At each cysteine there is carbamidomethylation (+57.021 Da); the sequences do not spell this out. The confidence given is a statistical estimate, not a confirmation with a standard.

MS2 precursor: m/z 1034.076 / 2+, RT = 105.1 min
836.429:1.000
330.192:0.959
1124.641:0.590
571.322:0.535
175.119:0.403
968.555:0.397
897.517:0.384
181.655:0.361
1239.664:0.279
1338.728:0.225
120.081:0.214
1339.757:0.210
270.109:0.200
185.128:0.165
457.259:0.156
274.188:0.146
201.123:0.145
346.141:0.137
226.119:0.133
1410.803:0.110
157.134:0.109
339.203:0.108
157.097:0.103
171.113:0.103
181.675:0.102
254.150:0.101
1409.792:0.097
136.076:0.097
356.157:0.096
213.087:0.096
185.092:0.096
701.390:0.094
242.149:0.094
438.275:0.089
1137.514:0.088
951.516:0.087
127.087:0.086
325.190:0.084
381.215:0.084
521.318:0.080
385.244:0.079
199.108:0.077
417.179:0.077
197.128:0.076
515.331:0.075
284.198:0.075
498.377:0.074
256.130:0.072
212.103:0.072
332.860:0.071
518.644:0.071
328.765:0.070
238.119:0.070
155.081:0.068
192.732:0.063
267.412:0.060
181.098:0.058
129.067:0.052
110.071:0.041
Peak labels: y1 (175.119) | y4 (515.331) | y6 (701.390) | y8 (897.517) | y9 (968.555) | y11 (1124.641) | y12 (1239.664) | y13 (1338.728) | y14 (1409.792) | b2 (185.128) | b3 (284.198) | b4 (385.244) | y9-NH3 (951.516) | b5-H2O (438.275) | a2 (157.134) | internal PVG (254.150) | y14 13C (1410.803)
Sequence: ALVTATTAVDGVAPVGEQVLR
Match confidence: 98%
Next best: none in contention
PTMs: none | Elemental formula: C90H155N25O30 | Theoretical neutral mass: 2066.1372 Da | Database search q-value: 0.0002 | Protein match: Mycothiol acetyltransferase (mshD, P9WJM7) | Location: 20-40 | Protein's organism: Mycobacterium tuberculosis | Neutral mass: 2066.137 Da

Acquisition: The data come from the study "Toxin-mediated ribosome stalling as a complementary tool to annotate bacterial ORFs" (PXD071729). Species: Mycobacterium tuberculosis H37Rv. The digestion used trypsin. The peptides were measured on Orbitrap Eclipse.